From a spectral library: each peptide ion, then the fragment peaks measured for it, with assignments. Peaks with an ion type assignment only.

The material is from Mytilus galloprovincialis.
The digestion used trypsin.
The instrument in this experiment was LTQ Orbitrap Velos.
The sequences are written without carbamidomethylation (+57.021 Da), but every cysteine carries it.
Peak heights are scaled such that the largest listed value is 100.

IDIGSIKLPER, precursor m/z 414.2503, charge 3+
158.093 ... 6 = y(1)-NH3
175.120 ... 35 = y(1)
199.109 ... 12 = int PE-CO
201.124 ... 100 = a(2)
227.104 ... 15 = int PE
229.120 ... 28 = b(2)
242.188 ... 6 = int IK
286.141 ... 5 = int DIG
287.136 ... 4 = y(2)-NH3
384.189 ... 21 = y(3)-NH3
401.216 ... 38 = y(3)
421.761 ... 5 = y(7)^2
450.271 ... 33 = y(8)^2
506.813 ... 48 = y(9)^2
514.300 ... 24 = y(4)
555.322 ... 6 = y(10)-H2O^2
564.327 ... 97 = y(10)^2
642.397 ... 22 = y(5)
755.481 ... 4 = y(6)
899.534 ... 9 = y(8)
Match probability: 0.99